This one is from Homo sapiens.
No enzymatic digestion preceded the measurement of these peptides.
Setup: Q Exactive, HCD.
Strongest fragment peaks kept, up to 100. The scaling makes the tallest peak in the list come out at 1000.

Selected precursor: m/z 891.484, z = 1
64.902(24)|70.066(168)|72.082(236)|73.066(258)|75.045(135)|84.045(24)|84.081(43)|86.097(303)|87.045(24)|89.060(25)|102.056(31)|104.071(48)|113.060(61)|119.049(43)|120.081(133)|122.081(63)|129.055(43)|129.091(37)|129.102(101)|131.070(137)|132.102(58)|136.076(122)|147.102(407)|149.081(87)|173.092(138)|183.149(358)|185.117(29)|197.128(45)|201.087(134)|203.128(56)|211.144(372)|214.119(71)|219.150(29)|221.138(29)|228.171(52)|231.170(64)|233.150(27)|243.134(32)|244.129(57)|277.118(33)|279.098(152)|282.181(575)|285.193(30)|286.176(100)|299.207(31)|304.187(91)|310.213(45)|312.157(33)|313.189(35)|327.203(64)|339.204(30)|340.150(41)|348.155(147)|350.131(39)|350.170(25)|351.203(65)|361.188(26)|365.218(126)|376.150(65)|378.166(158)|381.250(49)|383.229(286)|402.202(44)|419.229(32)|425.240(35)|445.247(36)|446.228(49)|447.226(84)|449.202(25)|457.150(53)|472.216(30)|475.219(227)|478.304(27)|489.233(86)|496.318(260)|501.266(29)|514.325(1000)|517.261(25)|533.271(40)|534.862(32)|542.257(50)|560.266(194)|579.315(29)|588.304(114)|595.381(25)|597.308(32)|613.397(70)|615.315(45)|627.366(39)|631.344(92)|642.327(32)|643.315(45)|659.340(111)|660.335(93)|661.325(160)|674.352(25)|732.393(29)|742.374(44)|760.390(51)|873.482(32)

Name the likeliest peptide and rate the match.
  YDVPIATL (confidence 99%)

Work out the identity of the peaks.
{"514.325": "y5", "282.181": "int(PIA)", "86.097": "immonium L/I", "383.229": "int(PIAT)", "496.318": "y5-H2O", "72.082": "immonium V", "475.219": "b4", "70.066": "immonium P", "378.166": "b3", "279.098": "b2", "136.076": "immonium Y", "588.304": "b5", "659.340": "b6", "286.176": "y3-H2O", "631.344": "a6", "304.187": "y3", "447.226": "a4", "613.397": "y6", "132.102": "y1", "760.390": "b7", "381.250": "int(VPIA)", "310.213": "int(VPI)", "742.374": "b7-H2O", "425.240": "int(DVPI)", "312.157": "int(DVP)", "873.482": "parent-H2O", "732.393": "a7", "233.150": "y2", "595.381": "y6-H2O", "350.170": "a3"}

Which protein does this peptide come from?
DNA polymerase delta catalytic subunit (POLD1, P28340), residues 594 to 601.

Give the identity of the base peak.
The ion y5 gives the peak at m/z 514.325; it corresponds to the last 5 residues (PIATL), charge 1+.

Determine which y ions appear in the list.
y1, y2, y3, y5 and y6.

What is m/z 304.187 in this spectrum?
The ion y3 accounts for m/z 304.187: the last 3 residues (ATL), charge 1+.